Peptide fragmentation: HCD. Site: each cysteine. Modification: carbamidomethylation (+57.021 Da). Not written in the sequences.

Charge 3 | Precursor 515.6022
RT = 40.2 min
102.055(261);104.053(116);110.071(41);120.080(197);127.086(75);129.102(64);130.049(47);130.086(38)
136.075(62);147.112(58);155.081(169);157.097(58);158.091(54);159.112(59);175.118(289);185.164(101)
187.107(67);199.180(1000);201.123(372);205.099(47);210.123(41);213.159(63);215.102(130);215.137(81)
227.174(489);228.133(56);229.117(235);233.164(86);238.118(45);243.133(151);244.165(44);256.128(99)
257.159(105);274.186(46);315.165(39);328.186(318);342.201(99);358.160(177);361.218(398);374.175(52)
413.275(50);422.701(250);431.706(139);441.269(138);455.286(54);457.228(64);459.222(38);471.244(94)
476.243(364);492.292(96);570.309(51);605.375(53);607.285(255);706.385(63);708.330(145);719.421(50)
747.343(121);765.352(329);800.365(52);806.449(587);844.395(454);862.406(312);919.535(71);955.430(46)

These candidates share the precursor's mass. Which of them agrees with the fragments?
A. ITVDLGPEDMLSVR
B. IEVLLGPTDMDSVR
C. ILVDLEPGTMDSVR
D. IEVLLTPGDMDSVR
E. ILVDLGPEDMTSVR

Option C.

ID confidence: 99%
Assigned peaks: 175.118 y1 +R, 274.186 y2 +V, 361.218 y3 +S, 476.243 y4 +D, 607.285 y5 +M, 708.330 y6 +T, 765.352 y7 +G, 862.406 y8 +P, 431.706 y8²⁺, 227.174 b2 +IL, 441.269 b4 +VD, 158.091 y1-NH3, 257.159 y2-NH3, 459.222 y4-NH3, 747.343 y7-H2O, 374.175 y7-H2O²⁺, 844.395 y8-H2O, 422.701 y8-H2O²⁺, 199.180 a2, 413.275 a4, 127.086 internal PG-CO, 155.081 internal PG, 159.112 internal SV-CO, 185.164 internal LV-CO, 187.107 internal SV, 201.123 internal DL-CO, 213.159 internal LV, 215.102 internal VD, 215.137 internal LE-CO, 229.117 internal DL, 238.118 internal PGT-H2O, 243.133 internal LE, 256.128 internal PGT, 328.186 internal LVD, 358.160 internal DLE, 457.228 internal VDLE, 102.055 Imm-E, 104.053 Imm-M